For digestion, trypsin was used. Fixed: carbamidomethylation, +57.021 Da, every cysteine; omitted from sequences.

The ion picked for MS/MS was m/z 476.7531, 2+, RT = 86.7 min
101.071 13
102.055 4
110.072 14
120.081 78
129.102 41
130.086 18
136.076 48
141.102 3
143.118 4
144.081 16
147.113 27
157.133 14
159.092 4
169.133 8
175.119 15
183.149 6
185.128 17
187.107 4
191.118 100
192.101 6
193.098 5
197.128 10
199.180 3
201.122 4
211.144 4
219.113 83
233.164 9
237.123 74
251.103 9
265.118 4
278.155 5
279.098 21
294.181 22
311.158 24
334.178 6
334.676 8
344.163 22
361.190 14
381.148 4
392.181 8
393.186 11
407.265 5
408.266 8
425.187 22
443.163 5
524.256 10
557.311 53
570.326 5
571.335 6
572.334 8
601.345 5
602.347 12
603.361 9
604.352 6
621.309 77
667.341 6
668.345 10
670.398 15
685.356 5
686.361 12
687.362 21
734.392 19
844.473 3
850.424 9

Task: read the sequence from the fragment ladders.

Since the precursor at m/z 476.7531 has charge 2+, its neutral mass is 951.492 Da.

y series, read from the C-terminus, beginning at water plus a proton (19.018):
y1 147.113: +128.095 = K
y2 278.155: +131.042 = M
y3 425.187: +147.032 = M(+15.99)
y4 524.256: +99.069 = V
y5 621.309: +97.053 = P
y6 734.392: +113.083 = L/I
What is left from the last y ion to MH+: 218.11 = tentatively A + F, order unknown

Result: <gap 218.11>LPVM[+15.9949]MK, incomplete where a mass is shown. I and L are not distinguished.

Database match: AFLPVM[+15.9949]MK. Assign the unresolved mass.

218.11 = AF (calculated 218.106)
Its calculated mass is 951.492 Da, and the precursor gives 951.492.

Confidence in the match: highly likely, 90%
Other contenders: AFLPVMM[+15.9949]K	less likely, 5%
Peak assignments, taking the likeliest candidate: 120.081: imm(F), 129.102: y1-H2O, 130.086: y1-NH3, 147.113: y1, 169.133: int(PV-CO), 183.149: int(LP-CO), 191.118: a2, 197.128: int(PV), 211.144: int(LP), 219.113: b2, 278.155: y2, 311.158: y5++, 344.163: int(PVM[+15.9949]), 361.190: y3-CH4SO, 425.187: y3, 524.256: y4, 557.311: y5-CH4SO, 621.309: y5, 670.398: y6-CH4SO, 734.392: y6